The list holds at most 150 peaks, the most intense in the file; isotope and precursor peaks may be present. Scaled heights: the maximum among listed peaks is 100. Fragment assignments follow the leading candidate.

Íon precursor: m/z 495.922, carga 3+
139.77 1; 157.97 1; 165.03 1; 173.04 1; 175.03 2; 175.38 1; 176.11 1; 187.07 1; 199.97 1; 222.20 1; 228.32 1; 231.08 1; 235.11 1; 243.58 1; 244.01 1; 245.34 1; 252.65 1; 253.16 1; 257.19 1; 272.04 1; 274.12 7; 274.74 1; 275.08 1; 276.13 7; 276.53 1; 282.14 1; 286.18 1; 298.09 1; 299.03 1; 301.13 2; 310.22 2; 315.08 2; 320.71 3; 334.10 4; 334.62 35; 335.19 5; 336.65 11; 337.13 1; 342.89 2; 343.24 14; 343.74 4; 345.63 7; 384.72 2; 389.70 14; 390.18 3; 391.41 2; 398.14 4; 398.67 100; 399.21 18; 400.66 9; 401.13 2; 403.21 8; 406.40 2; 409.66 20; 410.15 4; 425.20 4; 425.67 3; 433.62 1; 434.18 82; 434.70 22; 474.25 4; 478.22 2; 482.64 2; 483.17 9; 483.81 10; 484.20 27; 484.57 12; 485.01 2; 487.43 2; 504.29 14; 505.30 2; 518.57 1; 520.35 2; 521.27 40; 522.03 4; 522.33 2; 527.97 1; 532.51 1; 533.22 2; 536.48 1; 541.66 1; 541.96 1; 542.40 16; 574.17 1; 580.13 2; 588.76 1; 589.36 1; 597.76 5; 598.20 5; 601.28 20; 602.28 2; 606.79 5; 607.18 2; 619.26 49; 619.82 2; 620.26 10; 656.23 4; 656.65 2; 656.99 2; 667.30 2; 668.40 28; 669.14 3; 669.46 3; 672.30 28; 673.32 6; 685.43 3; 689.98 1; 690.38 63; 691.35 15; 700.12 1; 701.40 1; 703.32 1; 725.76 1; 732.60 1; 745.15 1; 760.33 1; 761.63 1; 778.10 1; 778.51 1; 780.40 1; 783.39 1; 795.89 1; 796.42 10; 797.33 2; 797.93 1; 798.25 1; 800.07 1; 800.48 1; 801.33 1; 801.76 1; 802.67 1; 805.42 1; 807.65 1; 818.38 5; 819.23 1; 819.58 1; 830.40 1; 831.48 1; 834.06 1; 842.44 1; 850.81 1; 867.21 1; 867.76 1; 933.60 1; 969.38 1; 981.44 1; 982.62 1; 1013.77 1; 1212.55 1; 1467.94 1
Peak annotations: {"175.03": "y1 +R", "274.12": "y2 +V", "403.21": "y3 +E", "504.29": "y4 +T", "619.26": "y5 +D", "690.38": "y6 +A", "345.63": "y6²⁺", "818.38": "y7 +Q", "409.66": "y7²⁺", "406.40": "b1 +[TMTpro]-T", "521.27": "b2 +D", "668.40": "b3 +F", "334.62": "b3²⁺", "796.42": "b4 +Q", "398.67": "b4²⁺", "434.18": "b5²⁺ +A", "542.40": "b7²⁺ +DT", "606.79": "b8²⁺ +E", "656.23": "b9²⁺ +V", "601.28": "y5-H2O", "672.30": "y6-H2O", "336.65": "y6-H2O²⁺", "400.66": "y7-H2O²⁺", "474.25": "y8-H2O²⁺", "425.20": "b5-H2O²⁺", "597.76": "b8-H2O²⁺", "505.30": "y4+i", "602.28": "y5-H2O+i", "691.35": "y6+i", "797.33": "b4+i", "819.23": "y7+i"}
First choice: [TMTpro]-TDFQADTEVR
Match probability: 0.99
Molecular formula: C57[13C]7H101N15[15N]2O23
Intensity explained: 69%
Bonds covered: 9 of 9
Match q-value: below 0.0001

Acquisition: Taxonomy: Streptomyces formicae. enzyme=trypsin. Instrument used: Orbitrap Eclipse. Fragmentation used: CID. Fragment tolerance: 0.5 m/z.